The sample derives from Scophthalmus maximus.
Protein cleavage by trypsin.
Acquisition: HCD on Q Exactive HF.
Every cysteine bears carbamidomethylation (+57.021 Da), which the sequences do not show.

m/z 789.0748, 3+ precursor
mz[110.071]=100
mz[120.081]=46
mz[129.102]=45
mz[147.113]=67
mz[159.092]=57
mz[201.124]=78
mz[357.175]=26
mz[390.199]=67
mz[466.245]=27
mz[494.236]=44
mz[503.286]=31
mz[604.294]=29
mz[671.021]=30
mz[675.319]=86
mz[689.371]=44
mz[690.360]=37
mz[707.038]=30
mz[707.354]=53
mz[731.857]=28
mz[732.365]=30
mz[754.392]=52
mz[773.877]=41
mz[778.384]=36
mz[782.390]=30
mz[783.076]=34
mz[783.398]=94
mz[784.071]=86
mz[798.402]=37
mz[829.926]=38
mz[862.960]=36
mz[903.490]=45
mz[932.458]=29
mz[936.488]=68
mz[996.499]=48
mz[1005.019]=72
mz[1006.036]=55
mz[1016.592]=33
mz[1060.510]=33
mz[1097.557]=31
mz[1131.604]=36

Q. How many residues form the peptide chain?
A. 19 residues long.

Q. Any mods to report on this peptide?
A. None.

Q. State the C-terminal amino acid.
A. Lysine, K.

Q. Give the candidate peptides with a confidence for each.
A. DLQHFLQNTHDLTLWINEK, 90%

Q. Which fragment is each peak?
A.
m/z 110.071: imm H
m/z 783.398: precursor-NH3³⁺
m/z 675.319: b11²⁺
m/z 201.124: a2
m/z 1005.019: y16²⁺
m/z 936.488: y15²⁺
m/z 390.199: y3
m/z 147.113: y1
m/z 159.092: imm W
m/z 754.392: b6
m/z 996.499: b8
m/z 120.081: imm F
m/z 129.102: y1-H2O
m/z 903.490: y7
m/z 689.371: y5
m/z 494.236: b4
m/z 773.877: b13-NH3²⁺
m/z 829.926: b14-H2O²⁺
m/z 1131.604: y9
m/z 862.960: y14²⁺
m/z 783.076: precursor-H2O³⁺
m/z 1016.592: y8
m/z 1097.557: b9
m/z 503.286: y4
m/z 782.390: b13²⁺
m/z 732.365: b12²⁺ isotope
m/z 731.857: b12²⁺
m/z 466.245: a4
m/z 357.175: b3